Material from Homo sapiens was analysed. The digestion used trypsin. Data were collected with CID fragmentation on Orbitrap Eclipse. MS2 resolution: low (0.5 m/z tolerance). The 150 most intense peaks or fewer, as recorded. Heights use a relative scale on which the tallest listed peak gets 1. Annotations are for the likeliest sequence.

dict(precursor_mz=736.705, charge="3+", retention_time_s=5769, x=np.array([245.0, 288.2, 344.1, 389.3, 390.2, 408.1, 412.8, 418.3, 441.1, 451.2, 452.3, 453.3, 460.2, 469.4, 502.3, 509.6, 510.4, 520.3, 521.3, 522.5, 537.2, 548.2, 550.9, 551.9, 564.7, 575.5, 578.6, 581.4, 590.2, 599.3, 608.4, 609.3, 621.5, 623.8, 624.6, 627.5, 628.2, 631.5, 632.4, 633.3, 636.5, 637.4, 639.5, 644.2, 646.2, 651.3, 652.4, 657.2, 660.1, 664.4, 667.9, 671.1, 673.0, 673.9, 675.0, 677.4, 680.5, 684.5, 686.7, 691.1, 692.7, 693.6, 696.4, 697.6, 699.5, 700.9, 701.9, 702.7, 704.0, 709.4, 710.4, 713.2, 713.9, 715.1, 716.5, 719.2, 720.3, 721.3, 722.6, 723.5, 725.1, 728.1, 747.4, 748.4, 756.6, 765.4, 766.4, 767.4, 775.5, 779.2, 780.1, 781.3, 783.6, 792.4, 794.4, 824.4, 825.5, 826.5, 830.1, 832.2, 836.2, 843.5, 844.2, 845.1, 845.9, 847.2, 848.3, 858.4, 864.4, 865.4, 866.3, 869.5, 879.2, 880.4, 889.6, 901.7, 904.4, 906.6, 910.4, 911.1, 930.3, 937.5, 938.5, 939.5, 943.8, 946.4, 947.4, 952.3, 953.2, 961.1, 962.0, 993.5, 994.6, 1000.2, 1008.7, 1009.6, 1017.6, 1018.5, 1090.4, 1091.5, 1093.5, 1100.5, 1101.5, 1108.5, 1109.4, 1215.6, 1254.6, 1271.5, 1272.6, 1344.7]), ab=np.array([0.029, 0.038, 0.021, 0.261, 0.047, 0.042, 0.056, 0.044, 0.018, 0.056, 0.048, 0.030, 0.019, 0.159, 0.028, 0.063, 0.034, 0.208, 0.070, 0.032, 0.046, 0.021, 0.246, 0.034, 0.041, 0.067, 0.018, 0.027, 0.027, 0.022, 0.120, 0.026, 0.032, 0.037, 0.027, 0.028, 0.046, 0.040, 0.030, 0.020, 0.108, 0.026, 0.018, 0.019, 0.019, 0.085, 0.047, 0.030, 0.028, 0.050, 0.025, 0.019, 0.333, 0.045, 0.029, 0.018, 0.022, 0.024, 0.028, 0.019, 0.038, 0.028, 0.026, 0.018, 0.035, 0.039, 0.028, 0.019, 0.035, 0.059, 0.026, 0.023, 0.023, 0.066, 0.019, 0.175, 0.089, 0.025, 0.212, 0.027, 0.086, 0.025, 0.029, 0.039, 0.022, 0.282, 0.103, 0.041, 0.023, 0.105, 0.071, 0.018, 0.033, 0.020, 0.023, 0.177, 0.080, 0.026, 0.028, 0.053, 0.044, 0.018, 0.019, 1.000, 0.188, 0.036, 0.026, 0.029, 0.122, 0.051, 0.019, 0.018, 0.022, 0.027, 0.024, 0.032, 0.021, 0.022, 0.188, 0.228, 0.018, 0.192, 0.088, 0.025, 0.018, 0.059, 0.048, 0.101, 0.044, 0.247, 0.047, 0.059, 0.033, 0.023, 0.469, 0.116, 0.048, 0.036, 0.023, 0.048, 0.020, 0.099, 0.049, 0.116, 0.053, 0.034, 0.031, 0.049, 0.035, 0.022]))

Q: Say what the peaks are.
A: 288.2 y2, 389.3 y3, 418.3 b1, 469.4 b5^2, 502.3 y4-H2O, 520.3 y4, 521.3 y4 13C, 550.9 b6^2, 581.4 b2, 608.4 b7^2, 636.5 y10^2, 651.3 y5, 652.4 y5 13C, 673.0 b8^2, 696.4 b3, 722.6 b9^2, 747.4 y6-H2O, 765.4 y6, 766.4 y6 13C, 779.2 b10^2, 824.4 b4, 825.5 b4 13C, 845.1 b11^2, 864.4 y7, 865.4 y7 13C, 910.4 b12^2, 937.5 b5, 938.5 b5 13C, 961.1 b13^2, 993.5 y8, 994.6 y8 13C, 1008.7 b14-H2O^2, 1100.5 b6, 1101.5 b6 13C, 1108.5 y9, 1109.4 y9 13C, 1215.6 b7, 1271.5 y10, 1272.6 y10 13C, 1344.7 b8

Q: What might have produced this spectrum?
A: [TMTpro]-IYDQLYDEVNMMTIR
How sure: 0.99